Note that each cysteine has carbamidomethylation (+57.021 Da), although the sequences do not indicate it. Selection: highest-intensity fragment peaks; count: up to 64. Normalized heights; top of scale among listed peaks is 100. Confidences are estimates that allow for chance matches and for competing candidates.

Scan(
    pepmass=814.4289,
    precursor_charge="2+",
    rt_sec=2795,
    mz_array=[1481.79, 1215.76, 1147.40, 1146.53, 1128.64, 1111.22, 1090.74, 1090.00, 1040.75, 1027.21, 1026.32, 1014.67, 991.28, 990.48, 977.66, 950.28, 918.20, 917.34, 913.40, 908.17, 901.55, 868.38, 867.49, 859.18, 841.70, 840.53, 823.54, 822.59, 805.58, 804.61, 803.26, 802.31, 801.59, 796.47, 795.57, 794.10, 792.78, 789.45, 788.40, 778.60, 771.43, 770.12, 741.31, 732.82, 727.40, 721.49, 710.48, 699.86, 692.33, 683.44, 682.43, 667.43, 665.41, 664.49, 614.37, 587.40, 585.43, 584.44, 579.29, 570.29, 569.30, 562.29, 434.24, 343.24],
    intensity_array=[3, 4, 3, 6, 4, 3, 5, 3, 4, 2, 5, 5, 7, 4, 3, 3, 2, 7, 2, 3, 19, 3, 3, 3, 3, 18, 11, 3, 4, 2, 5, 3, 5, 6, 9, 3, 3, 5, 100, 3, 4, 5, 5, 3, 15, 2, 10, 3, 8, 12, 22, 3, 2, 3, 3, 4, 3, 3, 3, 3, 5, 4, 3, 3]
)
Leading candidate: GIEISNLLPEQRMQ [99%]
Mass error: +2.0 ppm
Explained intensity: 51%
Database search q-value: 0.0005
From protein: Pyridoxal 5'-phosphate synthase subunit PdxS (pdxS, P37527)
Taxon: Bacillus subtilis
Precursor neutral mass: 1626.843 Da
Termini: one end was not made by the enzyme
Ions assigned: y3 434.24 | y4 562.29 | y6 788.40 | y7 901.55 | y8 1014.67 | y9 1128.64 | y10 1215.76 | b6 614.37 | b7 727.40 | b8 840.53 | b13 1481.79 | y6-NH3 771.43 | b7-NH3 710.48 | b8-H2O 822.59 | b8-NH3 823.54 | parent-H2O++ 805.58 | y6 13C 789.45 | b8 13C 841.70

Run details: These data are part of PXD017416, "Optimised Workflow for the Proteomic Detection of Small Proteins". Sampled organism(s): Bacillus subtilis subsp. subtilis str. 168. Sample conditions: strain: 168 trp+; material: cells (intracellular proteins); extract: Lys-C digest; method: LTQ Orbitrap Elite, CID. Method used for fragmentation: CID. The fragment scans are low resolution (about ±0.5 m/z).